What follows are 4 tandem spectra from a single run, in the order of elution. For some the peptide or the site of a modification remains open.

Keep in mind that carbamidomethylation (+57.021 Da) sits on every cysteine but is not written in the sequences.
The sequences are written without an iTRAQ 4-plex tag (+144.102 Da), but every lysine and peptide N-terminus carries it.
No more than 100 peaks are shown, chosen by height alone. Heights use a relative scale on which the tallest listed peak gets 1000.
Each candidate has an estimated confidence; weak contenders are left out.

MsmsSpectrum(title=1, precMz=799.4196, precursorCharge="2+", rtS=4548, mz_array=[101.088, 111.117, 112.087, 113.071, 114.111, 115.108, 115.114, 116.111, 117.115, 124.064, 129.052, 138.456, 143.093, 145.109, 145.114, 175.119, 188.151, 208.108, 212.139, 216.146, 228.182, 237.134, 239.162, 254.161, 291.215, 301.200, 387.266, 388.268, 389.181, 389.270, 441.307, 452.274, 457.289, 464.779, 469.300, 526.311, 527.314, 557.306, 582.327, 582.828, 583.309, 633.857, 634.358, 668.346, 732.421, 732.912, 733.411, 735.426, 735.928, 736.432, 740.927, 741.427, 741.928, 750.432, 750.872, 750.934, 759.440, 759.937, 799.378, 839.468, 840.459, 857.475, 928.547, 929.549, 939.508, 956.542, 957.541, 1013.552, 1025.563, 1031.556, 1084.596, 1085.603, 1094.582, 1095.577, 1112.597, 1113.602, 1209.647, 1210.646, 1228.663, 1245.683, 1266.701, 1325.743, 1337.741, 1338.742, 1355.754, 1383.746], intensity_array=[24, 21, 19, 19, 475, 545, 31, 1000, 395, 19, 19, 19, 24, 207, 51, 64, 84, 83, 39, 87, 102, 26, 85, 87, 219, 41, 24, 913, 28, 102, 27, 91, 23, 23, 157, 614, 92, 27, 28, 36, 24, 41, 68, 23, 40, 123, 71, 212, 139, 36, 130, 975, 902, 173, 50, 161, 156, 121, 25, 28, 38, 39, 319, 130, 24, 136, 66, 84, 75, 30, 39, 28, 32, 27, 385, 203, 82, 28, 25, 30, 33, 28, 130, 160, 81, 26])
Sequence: APRPFGSVSS(ph)PK
Confidence in the match: 90%
Runners-up: APRPFGSVS(ph)SPK (10%)
Same sequence; the site is what is uncertain.
Modified residues: phosphorylation on S10 | Share of listed intensity explained: 53% | Bond coverage: 6 of 11 | Protein: PDZ and LIM domain protein 5 (Pdlim5, Q8CI51) | Neutral mass: 1596.825 Da | Order taken from the database: P2-R3, P4-S7, S9-S10
Assignments (first sequence):
| m/z | ion |
|---|---|
| 116.111 | reporter |
| 388.268 | y2 |
| 115.108 | reporter |
| 114.111 | reporter |
| 117.115 | reporter |
| 1112.597 | b10-H3PO4 |
| 928.547 | a8 |
| 291.215 | y1 |
| 145.109 | cleaved tag |
| 1113.602 | b10-H3PO4 13C |
| 750.432 | precursor-H3PO4^2 |
| 750.934 | precursor-H3PO4^2 13C |
| 469.300 | b3 |
| 956.542 | b8 |
| 929.549 | a8 13C |
| 389.270 | y2 13C |
| 452.274 | b3-NH3 |
| 216.146 | b1 |
| 188.151 | a1 |
| 1209.647 | b11-H3PO4 |
| 1025.563 | b9-H2O |
| 957.541 | b8 13C |
| 857.475 | b7 |
| 115.114 | reporter |
| 1031.556 | y9-H3PO4 |
| 839.468 | b7-H2O |
| 1210.646 | b11-H3PO4 13C |
| 389.181 | int PFGS |
| 441.307 | a3 |
| 939.508 | b8-NH3 |
| 457.289 | y3-H3PO4 |
| 112.087 | R-NH3 immonium |

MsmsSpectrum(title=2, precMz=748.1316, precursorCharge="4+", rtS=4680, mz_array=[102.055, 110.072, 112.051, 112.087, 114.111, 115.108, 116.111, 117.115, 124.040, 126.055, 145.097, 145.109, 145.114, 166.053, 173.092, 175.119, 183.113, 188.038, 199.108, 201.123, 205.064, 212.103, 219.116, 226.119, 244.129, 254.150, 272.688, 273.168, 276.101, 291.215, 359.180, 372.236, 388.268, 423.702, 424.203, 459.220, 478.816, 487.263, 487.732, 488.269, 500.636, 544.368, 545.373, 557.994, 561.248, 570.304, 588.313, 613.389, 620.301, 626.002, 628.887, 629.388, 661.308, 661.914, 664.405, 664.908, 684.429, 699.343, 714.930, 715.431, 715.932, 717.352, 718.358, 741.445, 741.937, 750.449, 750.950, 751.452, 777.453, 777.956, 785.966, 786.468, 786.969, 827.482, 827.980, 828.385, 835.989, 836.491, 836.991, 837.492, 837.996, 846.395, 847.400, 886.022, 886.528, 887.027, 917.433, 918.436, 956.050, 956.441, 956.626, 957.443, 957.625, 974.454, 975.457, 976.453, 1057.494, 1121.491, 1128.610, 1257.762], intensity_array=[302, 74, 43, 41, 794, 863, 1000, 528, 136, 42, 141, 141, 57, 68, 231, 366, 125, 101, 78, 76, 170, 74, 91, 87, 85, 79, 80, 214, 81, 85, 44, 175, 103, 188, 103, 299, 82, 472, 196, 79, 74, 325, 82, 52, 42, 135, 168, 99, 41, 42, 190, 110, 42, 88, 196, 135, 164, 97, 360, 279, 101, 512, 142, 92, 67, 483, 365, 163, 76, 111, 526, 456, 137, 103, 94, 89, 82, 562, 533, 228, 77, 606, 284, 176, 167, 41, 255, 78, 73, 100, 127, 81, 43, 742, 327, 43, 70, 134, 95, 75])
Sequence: QVDTEEAGM(ox)VTAATASNVKAS(ph)PKR
Confidence in the match: 99%
Modified residues: oxidation on M9 and phosphorylation on S21 | Share of listed intensity explained: 84% | Bond coverage: 11 of 23 | Protein: PC4 and SFRS1-interacting protein (Psip1, Q99JF8) | Neutral mass: 2988.497 Da | Order taken from the database: V10-S21, P22-K23
Assignments:
| m/z | ion |
|---|---|
| 116.111 | reporter |
| 115.108 | reporter |
| 114.111 | reporter |
| 974.454 | b8 |
| 846.395 | b6 |
| 836.491 | y14-H3PO4^2 |
| 836.991 | y14-H3PO4^2 13C |
| 117.115 | reporter |
| 785.966 | y13-H3PO4^2 |
| 717.352 | b5 |
| 750.449 | y12-H3PO4^2 |
| 487.263 | b3 |
| 786.468 | y13-H3PO4^2 13C |
| 175.119 | y1 |
| 750.950 | y12-H3PO4^2 13C |
| 714.930 | y11-H3PO4^2 |
| 975.457 | b8 13C |
| 544.368 | y3 |
| 102.055 | E immonium |
| 847.400 | b6 13C |
| 715.431 | y11-H3PO4^2 13C |
| 917.433 | b7 |
| 173.092 | int TA |
| 837.492 | y14-H3PO4^2 13C2 |
| 273.168 | b1 |
| 664.405 | y10-H3PO4^2 |
| 628.887 | y9-H3PO4^2 |
| 886.022 | y15-H3PO4^2 |
| 372.236 | b2 |
| 205.064 | int GM(ox) |
| 588.313 | b4 |
| 886.528 | y15-H3PO4^2 13C |
| 684.429 | y5-H3PO4 |
| 751.452 | y12-H3PO4^2 13C2 |
| 718.358 | b5 13C |
| 145.097 | int TA-CO |
| 145.109 | cleaved tag |
| 786.969 | y13-H3PO4^2 13C2 |
| 664.908 | y10-H3PO4^2 13C |
| 570.304 | b4-H2O |
| 1121.491 | b9 |
| 956.626 | y6-H3PO4 |
| 183.113 | int VT-H2O |
| 629.388 | y9-H3PO4^2 13C |
| 715.932 | y11-H3PO4^2 13C2 |
| 956.441 | b8-H2O |
| 613.389 | y4-H3PO4 |
| 699.343 | b5-H2O |
| 828.385 | b6-H2O |
| 226.119 | int TAA-H2O |
| 244.129 | int TAA |
| 478.816 | y6-H3PO4^2 |
| 545.373 | y3 13C |
| 957.443 | b8-H2O 13C |
| 276.101 | int AGM(ox) |
| 272.688 | y3^2 |
| 488.269 | b3 13C |
| 918.436 | b7 13C |
| 837.996 | y14-H3PO4^2 13C3 |
| 201.123 | int VT |
| 1057.494 | b9-CH4SO |
| 957.625 | y6-H3PO4 13C |
| 976.453 | b8 13C2 |
| 112.087 | R-NH3 immonium |
| 887.027 | y15-H3PO4^2 13C2 |

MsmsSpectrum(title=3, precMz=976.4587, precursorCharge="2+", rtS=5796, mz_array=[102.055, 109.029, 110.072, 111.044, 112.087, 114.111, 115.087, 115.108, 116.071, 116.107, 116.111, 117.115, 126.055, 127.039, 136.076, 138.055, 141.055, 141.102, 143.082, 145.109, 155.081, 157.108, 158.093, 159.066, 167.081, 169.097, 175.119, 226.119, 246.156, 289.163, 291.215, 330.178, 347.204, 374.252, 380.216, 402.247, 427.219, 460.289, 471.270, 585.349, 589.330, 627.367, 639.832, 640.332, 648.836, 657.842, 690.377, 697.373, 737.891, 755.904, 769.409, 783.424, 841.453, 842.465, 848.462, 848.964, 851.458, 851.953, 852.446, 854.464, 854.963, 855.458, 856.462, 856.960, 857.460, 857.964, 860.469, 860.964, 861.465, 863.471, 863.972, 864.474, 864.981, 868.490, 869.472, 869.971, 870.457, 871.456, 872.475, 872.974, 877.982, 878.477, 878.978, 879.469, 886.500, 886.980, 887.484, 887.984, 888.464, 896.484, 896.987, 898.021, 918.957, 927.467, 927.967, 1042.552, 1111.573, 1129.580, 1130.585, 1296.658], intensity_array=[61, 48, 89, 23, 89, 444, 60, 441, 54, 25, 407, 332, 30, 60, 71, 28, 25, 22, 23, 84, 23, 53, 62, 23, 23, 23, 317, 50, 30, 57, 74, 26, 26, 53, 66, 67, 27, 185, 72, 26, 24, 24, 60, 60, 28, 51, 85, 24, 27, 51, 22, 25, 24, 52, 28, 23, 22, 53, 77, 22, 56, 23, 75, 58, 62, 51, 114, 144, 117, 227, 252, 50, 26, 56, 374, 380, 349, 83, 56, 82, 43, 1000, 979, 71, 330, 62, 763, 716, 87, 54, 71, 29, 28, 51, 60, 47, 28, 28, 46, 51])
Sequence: GSLS(ph)RSSS(ph)PVTELTAR
Confidence in the match: 65%
Runners-up: GSLSRS(ph)SS(ph)PVTELTAR (30%)
Same sequence; the site is what is uncertain.
Protein: Serine/arginine repetitive matrix protein 2 (Srrm2, Q8BTI8) | Neutral mass: 1950.903 Da
Assignments (first sequence):
| m/z | ion |
|---|---|
| 114.111 | reporter |
| 115.108 | reporter |
| 116.111 | reporter |
| 869.472 | y8-NH3 |
| 117.115 | reporter |
| 886.500 | y8 |
| 175.119 | y1 |
| 460.289 | y4 |
| 112.087 | R-NH3 immonium |
| 690.377 | y6 |
| 145.109 | cleaved tag |
| 471.270 | b4-H3PO4 |
| 402.247 | b3 |
| 158.093 | y1-NH3 |
| 102.055 | E immonium |
| 927.967 | precursor-H3PO4^2 13C |
| 289.163 | b2 |
| 868.490 | y8-H2O |
| 157.108 | y1-H2O |
| 374.252 | a3 |
| 927.467 | precursor-H3PO4^2 |
| 1042.552 | y10-H3PO4 |
| 246.156 | y2 |
| 1129.580 | y11-H3PO4 |
| 427.219 | int PVTE |
| 330.178 | y3-NH3 |
| 347.204 | y3 |
| 116.107 | reporter |
| 589.330 | y5 |
| 627.367 | b5-H3PO4 |

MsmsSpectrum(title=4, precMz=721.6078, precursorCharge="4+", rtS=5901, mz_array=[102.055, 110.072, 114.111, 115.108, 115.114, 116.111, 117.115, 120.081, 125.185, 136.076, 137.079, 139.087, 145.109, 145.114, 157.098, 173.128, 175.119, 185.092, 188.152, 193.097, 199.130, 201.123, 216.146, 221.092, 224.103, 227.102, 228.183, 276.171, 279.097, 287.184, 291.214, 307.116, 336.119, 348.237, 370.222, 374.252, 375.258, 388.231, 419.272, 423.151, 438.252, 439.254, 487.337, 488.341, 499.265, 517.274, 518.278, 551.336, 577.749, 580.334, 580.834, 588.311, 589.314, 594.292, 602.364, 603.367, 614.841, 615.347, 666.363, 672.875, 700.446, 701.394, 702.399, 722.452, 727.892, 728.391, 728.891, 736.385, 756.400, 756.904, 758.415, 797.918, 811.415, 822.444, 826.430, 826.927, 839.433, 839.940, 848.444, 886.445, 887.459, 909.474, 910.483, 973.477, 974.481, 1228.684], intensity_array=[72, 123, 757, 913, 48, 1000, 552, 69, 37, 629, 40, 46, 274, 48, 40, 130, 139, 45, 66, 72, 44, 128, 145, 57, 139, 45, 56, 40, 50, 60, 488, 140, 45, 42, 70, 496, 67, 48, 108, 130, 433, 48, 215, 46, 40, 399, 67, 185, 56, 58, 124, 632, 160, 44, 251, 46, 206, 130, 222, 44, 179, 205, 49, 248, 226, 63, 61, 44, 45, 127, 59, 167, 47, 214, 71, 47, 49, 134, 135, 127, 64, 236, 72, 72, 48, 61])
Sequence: AATEALGEKS(ph)PEGTTVSGYDIM(ox)K
Confidence in the match: 99%
Modified residues: phosphorylation on S10 and oxidation on M22 | Share of listed intensity explained: 81% | Bond coverage: 14 of 22 | Protein: Myosin phosphatase Rho-interacting protein (Mprip, P97434) | Neutral mass: 2882.402 Da | Order taken from the database: E8-K9, S10-V16, G18-Y19
Assignments:
| m/z | ion |
|---|---|
| 116.111 | reporter |
| 115.108 | reporter |
| 114.111 | reporter |
| 588.311 | b5 |
| 136.076 | Y immonium |
| 117.115 | reporter |
| 374.252 | y2-CH4SO |
| 291.214 | y1 |
| 438.252 | y2 |
| 517.274 | b4 |
| 145.109 | cleaved tag |
| 602.364 | y4-CH4SO |
| 909.474 | y7-CH4SO |
| 727.892 | b12-H3PO4^2 |
| 666.363 | y4 |
| 487.337 | y3-CH4SO |
| 822.444 | y6-CH4SO |
| 614.841 | b10-H3PO4^2 |
| 701.394 | b6 |
| 551.336 | y3 |
| 589.314 | b5 13C |
| 216.146 | b1 |
| 173.128 | int TV-CO |
| 423.151 | int SGYD |
| 615.347 | b10-H3PO4^2 13C |
| 201.123 | int TV |
| 886.445 | y6 |
| 910.483 | y7-CH4SO 13C |
| 973.477 | y7 |
| 102.055 | E immonium |
| 193.097 | int GY-CO |
| 370.222 | b3-H2O |
| 375.258 | y2-CH4SO 13C |
| 518.278 | b4 13C |
| 188.152 | a1 |
| 728.391 | b12-H3PO4^2 13C |
| 1228.684 | b10-H3PO4 |
| 728.891 | b12-H3PO4^2 13C2 |
| 287.184 | b2 |
| 758.415 | b7 |
| 580.334 | b9^2 |
| 221.092 | int GY |
| 279.097 | int YD |
| 702.399 | b6 13C |
| 388.231 | b3 |
| 439.254 | y2 13C |
| 115.114 | reporter |
| 974.481 | y7 13C |
| 811.415 | y5-H2O |
| 488.341 | y3-CH4SO 13C |
| 603.367 | y4-CH4SO 13C |
| 336.119 | int GYD |
| 227.102 | int PE |
| 756.400 | b13-H3PO4^2 |
| 499.265 | b4-H2O |
| 276.171 | y3^2 |
| 137.079 | Y immonium 13C |

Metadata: Biological source: Mus musculus. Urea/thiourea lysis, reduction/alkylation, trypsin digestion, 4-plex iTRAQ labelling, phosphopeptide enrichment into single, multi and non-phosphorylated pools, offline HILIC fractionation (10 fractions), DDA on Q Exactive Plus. Recorded for this sample: material: primary astrocytes; extract: singly phosphorylated peptides; fraction: 2. Digestion: trypsin.